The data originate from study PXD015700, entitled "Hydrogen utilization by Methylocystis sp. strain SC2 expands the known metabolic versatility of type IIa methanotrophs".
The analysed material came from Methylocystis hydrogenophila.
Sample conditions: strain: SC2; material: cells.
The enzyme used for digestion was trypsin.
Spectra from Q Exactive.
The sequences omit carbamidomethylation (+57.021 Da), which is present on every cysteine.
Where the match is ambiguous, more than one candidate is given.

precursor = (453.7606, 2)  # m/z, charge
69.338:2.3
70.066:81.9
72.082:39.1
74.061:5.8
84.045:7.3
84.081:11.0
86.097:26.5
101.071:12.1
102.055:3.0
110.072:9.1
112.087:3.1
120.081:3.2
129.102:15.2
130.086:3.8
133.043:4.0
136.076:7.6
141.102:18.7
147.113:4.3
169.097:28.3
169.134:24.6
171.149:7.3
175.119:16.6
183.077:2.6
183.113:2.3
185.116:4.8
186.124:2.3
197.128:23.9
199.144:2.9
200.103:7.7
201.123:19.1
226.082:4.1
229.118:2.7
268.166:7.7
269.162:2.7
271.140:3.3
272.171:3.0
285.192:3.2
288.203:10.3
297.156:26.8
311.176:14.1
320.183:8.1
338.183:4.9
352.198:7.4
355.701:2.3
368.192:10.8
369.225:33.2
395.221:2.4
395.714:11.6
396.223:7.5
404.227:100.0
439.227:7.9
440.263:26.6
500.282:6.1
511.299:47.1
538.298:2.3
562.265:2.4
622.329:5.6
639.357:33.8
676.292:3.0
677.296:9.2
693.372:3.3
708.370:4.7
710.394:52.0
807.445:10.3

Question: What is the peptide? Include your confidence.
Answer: VPAQAAPPR
How sure: 99%
Alternatives: none close

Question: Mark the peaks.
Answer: imm(P) (70.066), imm(V) (72.082), imm(Q-NH3) (84.045), imm(Q) (101.071), imm(R-NH3) (112.087), internal-PA-CO (141.102), internal-PA (169.097), a2 (169.134), y1 (175.119), b2 (197.128), internal-AQ (200.103), b3 (268.166), internal-AQA (271.140), y2 (272.171), internal-PAQ (297.156), y6^2 (320.183), y3-NH3 (352.198), y7^2 (355.701), internal-PAQA (368.192), y3 (369.225), y8-NH3^2 (395.714), b4 (396.223), y8^2 (404.227), internal-PAQAA (439.227), y4 (440.263), y5 (511.299), b6 (538.298), y6-NH3 (622.329), y6 (639.357), y7-NH3 (693.372), y7 (710.394), y8 (807.445)

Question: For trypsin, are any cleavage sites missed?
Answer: The peptide contains none.

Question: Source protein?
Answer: Insulinase family protein (F7D13_11100, A0ABX6EIF4, Methylocystis rosea), residues 233 to 241 (other genes whose proteins hold it: 1).

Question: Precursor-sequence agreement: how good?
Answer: theoretical_mz=453.7614; error=-1.8 ppm.